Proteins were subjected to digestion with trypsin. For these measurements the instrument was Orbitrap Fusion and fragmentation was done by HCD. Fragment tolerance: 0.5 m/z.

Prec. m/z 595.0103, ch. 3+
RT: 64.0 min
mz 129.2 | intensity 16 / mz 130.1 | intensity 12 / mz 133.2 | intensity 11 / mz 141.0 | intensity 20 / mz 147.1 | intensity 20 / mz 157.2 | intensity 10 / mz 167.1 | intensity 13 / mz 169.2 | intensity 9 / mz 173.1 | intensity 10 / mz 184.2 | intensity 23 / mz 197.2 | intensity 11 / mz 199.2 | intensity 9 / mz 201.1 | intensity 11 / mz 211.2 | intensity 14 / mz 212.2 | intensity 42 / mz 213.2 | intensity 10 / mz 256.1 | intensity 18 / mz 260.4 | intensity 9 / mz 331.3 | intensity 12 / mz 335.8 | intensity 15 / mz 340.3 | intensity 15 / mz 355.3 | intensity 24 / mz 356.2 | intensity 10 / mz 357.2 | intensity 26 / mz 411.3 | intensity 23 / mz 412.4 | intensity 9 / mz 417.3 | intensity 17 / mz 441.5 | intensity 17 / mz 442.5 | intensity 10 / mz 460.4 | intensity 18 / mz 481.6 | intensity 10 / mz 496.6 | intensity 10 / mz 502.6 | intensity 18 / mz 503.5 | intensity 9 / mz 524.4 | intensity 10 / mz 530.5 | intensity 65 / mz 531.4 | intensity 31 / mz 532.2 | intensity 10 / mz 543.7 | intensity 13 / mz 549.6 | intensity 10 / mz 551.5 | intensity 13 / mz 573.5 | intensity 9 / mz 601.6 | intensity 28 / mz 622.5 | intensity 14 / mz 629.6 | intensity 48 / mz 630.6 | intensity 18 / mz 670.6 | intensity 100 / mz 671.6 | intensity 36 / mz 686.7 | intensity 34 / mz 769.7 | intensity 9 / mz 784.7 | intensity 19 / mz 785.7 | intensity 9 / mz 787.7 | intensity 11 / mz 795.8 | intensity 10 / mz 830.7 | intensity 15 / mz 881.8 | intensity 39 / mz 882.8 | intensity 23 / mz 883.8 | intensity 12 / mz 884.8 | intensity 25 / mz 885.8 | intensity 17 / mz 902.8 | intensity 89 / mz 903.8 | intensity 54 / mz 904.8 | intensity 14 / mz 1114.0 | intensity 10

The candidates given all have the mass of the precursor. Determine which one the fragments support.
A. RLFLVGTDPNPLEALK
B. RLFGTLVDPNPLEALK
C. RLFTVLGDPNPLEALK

Choice A, RLFLVGTDPNPLEALK.

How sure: secure
Marked peaks: 260.4 y2 +LK, 331.3 y3 +A, 460.4 y4 +E, 573.5 y5 +L, 670.6 y6 +P, 784.7 y7 +N, 881.8 y8 +P, 441.5 y8++, 549.6 y10++ +TD, 417.3 b3 +RLF, 530.5 b4 +L, 629.6 b5 +V, 686.7 b6 +G, 787.7 b7 +T, 902.8 b8 +D, 769.7 b7-H2O, 129.2 a1 or y1-H2O, 630.6 b5 isotope, 671.6 y6 isotope, 785.7 y7 isotope, 882.8 y8 isotope, 903.8 b8 isotope